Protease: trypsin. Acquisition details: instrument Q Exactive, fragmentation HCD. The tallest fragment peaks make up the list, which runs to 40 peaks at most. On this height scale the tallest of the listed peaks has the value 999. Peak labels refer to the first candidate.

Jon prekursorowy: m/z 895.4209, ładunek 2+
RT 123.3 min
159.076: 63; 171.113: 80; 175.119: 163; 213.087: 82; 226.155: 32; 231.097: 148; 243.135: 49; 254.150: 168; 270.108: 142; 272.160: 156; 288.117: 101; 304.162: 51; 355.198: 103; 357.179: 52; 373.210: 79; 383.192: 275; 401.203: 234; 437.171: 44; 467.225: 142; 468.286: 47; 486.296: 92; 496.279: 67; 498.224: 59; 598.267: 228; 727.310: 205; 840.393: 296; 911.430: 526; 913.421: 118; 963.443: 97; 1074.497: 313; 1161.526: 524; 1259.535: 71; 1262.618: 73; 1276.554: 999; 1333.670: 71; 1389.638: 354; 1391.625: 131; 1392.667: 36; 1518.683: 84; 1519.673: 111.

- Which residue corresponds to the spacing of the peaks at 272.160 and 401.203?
  Delta = 129.043; match: glutamate (E) (residue mass 129.043).

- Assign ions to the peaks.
  175.12 [y1] | 304.16 [y2] | 467.23 [y3] | 598.27 [y4] | 727.31 [y5] | 840.39 [y6] | 911.43 [y7] | 1074.50 [y8] | 1161.53 [y9] | 1276.55 [y10] | 1389.64 [y11] | 1518.68 [y12] | 171.11 [b2] | 272.16 [b3] | 401.20 [b4] | 1259.54 [y10-NH3] | 254.15 [b3-H2O] | 383.19 [b4-H2O] | 496.28 [b5-H2O] | 373.21 [a4] | 159.08 [GT internal] | 213.09 [TE-H2O internal] | 231.10 [TE internal] | 243.14 [EI internal] | 270.11 [GTE-H2O internal] | 288.12 [GTE internal] | 437.17 [N(+0.98)SYA internal]

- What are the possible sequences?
  LGTEIN(+0.98)SYALEMYER
Conf.: high

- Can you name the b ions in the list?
  b2, b3 and b4.

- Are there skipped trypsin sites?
  No site was missed.

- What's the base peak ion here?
  The peak at m/z 1276.554 comes from y10, that is, the last 10 residues (NSYALEMYER), charge 1+.

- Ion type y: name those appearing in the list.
  y1, y2, y3, y4, y5, y6, y7, y8, y9, y10, y11 and y12.